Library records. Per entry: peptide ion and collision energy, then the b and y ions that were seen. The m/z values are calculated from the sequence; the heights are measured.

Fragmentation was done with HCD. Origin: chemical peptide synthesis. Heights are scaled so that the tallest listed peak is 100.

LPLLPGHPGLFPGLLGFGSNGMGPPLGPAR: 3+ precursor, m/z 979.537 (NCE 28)
175.119	6	y_1
211.144	32	b_2
305.687	2	y_6(2+)
324.228	73	b_3
343.209	16	y_3
354.214	29	y_7(2+)
400.230	47	y_4
437.312	42	b_4
476.755	2	y_10(2+)
498.305	5	b_10(2+)
513.314	4	y_5
571.840	12	b_11(2+)
577.293	3	y_12(2+)
605.803	7	y_13(2+)
610.367	12	y_6
648.877	46	b_13(2+)
679.338	15	y_14(2+)
705.419	70	b_14(2+)
707.420	73	y_7
707.848	15	y_15(2+)
728.445	23	b_7
761.961	30	b_15(2+)
764.441	100	y_8
790.472	35	b_16(2+)
820.932	3	y_17(2+)
864.006	13	b_17(2+)
892.517	8	b_18(2+)
895.482	22	y_9
897.970	41	y_19(2+)
952.503	47	y_10
971.504	6	y_20(2+)
993.054	13	b_20(2+)
995.604	10	b_10
1021.565	19	b_21(2+)
1066.546	33	y_11
1087.085	13	b_22(2+)
1105.083	10	y_23(2+)
1115.596	12	b_23(2+)
1142.672	55	b_11
1153.578	31	y_12
1173.612	4	y_24(2+)
1210.600	64	y_13
1250.650	47	y_26(2+)
1269.191	4	b_26(2+)
1296.746	8	b_13
1357.668	17	y_14
1363.734	10	y_28(2+)
1409.830	19	b_14
1414.690	55	y_15
1522.914	23	b_15
1527.774	14	y_16
1579.936	8	b_16
1794.932	6	y_19

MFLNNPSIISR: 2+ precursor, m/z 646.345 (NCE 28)
175.119	3	y_1
262.151	14	y_2
279.116	52	b_2
336.706	2	y_6(2+)
375.235	14	y_3
392.200	14	b_3
393.727	3	y_7(2+)
450.749	2	y_8(2+)
488.319	4	y_4
506.243	7	b_4
507.291	6	y_9(2+)
575.351	6	y_5
580.825	5	y_10(2+)
620.286	11	b_5
672.404	100	y_6
717.339	1	b_6
786.447	36	y_7
900.490	54	y_8
917.455	1	b_8
1013.574	42	y_9
1030.539	1	b_9
1160.642	6	y_10

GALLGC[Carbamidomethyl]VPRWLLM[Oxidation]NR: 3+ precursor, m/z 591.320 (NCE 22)
129.066	1	b_2
175.119	1	y_1
242.150	24	b_3
355.234	6	b_4
412.255	1	b_5
436.197	1	y_3
502.777	1	y_7(2+)
551.303	5	y_8(2+)
555.797	1	b_10(2+)
600.837	2	y_9(2+)
612.340	1	b_11(2+)
662.365	1	y_5
671.354	1	b_7
680.852	9	y_10(2+)
709.363	100	y_11(2+)
765.905	48	y_12(2+)
822.447	8	y_13(2+)

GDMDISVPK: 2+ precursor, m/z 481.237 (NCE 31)
147.113	9	y_1
173.056	10	b_2
244.166	100	y_2
304.096	2	b_3
343.234	7	y_3
395.212	2	y_7(2+)
419.123	6	b_4
430.266	19	y_4
532.207	1	b_5
543.350	23	y_5
619.239	1	b_6
658.377	43	y_6
789.417	15	y_7

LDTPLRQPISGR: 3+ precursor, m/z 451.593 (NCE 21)
175.119	1	y_1
229.118	29	b_2
232.140	1	y_2
265.158	6	y_5(2+)
319.172	9	y_3
330.166	10	b_3
348.706	1	b_6(2+)
407.238	3	y_7(2+)
412.735	2	b_7(2+)
427.219	1	b_4
432.257	2	y_4
461.261	1	b_8(2+)
463.780	6	y_8(2+)
512.307	99	y_9(2+)
517.803	1	b_9(2+)
529.309	8	y_5
562.830	100	y_10(2+)
620.344	53	y_11(2+)
657.368	1	y_6
696.404	1	b_6
824.462	3	b_7

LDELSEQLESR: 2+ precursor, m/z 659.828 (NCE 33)
175.119	17	y_1
229.118	53	b_2
262.151	15	y_2
358.161	52	b_3
391.194	12	y_3
471.245	4	b_4
504.278	12	y_4
632.336	25	y_5
761.379	30	y_6
848.411	100	y_7
928.462	8	b_8
961.495	31	y_8
1090.537	20	y_9
1205.564	16	y_10

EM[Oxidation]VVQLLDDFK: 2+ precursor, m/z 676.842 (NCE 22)
147.113	8	y_1
277.085	32	b_2
294.181	17	y_2
376.154	23	b_3
409.208	13	y_3
439.735	3	y_7(2+)
475.222	16	b_4
489.269	7	y_8(2+)
524.235	51	y_4
538.803	6	y_9(2+)
603.281	5	b_5
612.321	4	y_10(2+)
637.319	57	y_5
716.365	7	b_6
750.403	68	y_6
829.449	6	b_7
878.462	100	y_7
944.476	1	b_8
977.530	53	y_8
1059.503	4	b_9
1076.599	39	y_9
1206.571	2	b_10

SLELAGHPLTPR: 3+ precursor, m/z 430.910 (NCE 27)
175.119	2	y_1
201.123	38	b_2
272.172	7	y_2
292.182	6	y_5(2+)
330.166	8	b_3
360.711	14	y_6(2+)
373.219	6	y_3
389.222	13	y_7(2+)
424.741	37	y_8(2+)
443.250	1	b_4
481.283	41	y_9(2+)
486.303	4	y_4
514.287	1	b_5
545.804	65	y_10(2+)
583.356	100	y_5
602.346	2	y_11(2+)
708.367	1	b_7
720.415	4	y_6
777.437	7	y_7
848.474	8	y_8
961.558	1	y_9

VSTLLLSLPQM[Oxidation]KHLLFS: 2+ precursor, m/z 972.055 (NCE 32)
187.108	3	b_2
253.118	4	y_2
288.155	17	b_3
401.239	30	b_4
514.324	36	b_5
558.797	5	y_9(2+)
616.345	15	y_5
627.408	10	b_6
714.440	5	b_7
715.397	4	y_12(2+)
732.916	20	b_13(2+)
744.440	11	y_6
789.458	20	b_14(2+)
846.000	9	b_15(2+)
891.476	5	y_7
919.534	5	b_16(2+)
1116.587	100	y_9
1229.671	13	y_10
1316.703	37	y_11
1429.787	19	y_12
1542.871	4	y_13

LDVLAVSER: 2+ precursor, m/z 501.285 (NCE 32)
175.119	41	y_1
229.118	49	b_2
328.187	40	b_3
391.194	15	y_3
490.262	36	y_4
561.299	100	y_5
674.383	74	y_6
773.452	34	y_7
888.479	28	y_8

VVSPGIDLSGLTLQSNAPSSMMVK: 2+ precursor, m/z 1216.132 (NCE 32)
147.113	11	y_1
199.144	13	b_2
246.181	10	y_2
286.176	7	b_3
377.222	15	y_3
440.250	7	b_5
553.334	7	b_6
595.294	9	y_5
779.379	100	y_7
850.416	26	y_8
868.477	4	b_9
925.499	4	b_10
964.459	17	y_9
1038.583	5	b_11
1051.491	38	y_10
1073.548	32	y_21(2+)
1117.064	4	y_22(2+)
1179.550	24	y_11
1292.634	23	y_12
1393.681	37	y_13
1506.766	8	y_14
1563.787	20	y_15
1650.819	20	y_16
1763.903	6	y_17
1878.930	13	y_18

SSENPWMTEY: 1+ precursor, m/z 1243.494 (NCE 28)
412.171	4	y_3
418.157	17	b_4
515.210	24	b_5
543.212	7	y_4
701.289	41	b_6
729.291	4	y_5
826.344	100	y_6
832.329	54	b_7
933.377	28	b_8
940.387	9	y_7
1062.420	16	b_9

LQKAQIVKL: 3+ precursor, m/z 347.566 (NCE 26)
132.102	29	y_1
242.150	13	b_2
260.197	81	y_2
359.265	30	y_3
400.274	45	y_7(2+)
441.282	10	b_4
455.298	100	b_8(2+)
464.303	45	y_8(2+)
472.349	17	y_4
569.341	12	b_5
600.408	6	y_5
671.445	38	y_6
682.425	5	b_6
799.540	3	y_7